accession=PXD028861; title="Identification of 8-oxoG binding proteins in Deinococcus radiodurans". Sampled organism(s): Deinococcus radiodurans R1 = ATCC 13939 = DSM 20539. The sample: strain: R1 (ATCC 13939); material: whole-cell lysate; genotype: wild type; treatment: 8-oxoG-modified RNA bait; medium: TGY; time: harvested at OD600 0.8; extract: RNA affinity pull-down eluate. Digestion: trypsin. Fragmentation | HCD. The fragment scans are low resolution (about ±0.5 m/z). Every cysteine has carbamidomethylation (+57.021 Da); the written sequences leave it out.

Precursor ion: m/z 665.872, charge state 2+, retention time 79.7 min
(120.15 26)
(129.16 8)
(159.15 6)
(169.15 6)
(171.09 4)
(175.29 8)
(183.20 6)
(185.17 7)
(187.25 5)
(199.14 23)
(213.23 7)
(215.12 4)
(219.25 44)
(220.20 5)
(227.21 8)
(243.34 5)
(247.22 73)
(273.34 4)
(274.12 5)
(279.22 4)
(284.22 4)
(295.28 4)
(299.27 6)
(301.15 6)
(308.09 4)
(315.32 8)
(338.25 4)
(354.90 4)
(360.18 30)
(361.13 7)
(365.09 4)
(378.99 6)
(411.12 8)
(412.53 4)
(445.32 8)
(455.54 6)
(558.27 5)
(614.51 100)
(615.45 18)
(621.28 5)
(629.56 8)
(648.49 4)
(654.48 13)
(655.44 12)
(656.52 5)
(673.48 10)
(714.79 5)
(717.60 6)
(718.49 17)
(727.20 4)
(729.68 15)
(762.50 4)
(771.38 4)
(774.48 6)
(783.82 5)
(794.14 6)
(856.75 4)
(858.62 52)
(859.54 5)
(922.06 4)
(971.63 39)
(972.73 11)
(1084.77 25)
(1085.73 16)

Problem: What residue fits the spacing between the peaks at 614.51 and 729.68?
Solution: Spacing 115.17 -> aspartate (D), residue mass 115.03.

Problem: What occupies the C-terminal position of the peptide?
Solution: R (arginine).

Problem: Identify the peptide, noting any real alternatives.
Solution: FVLIEDPGTIAR (confident, 99%)

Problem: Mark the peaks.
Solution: 614.51 y(6), 247.22 b(2), 858.62 y(8), 219.25 a(2), 971.63 y(9), 360.18 b(3), 1084.77 y(10), 615.45 y(6)+i, 729.68 y(7), 175.29 y(1), 361.13 b(3)+i, 455.54 b(4)-H2O, 717.60 b(6), 859.54 y(8)+i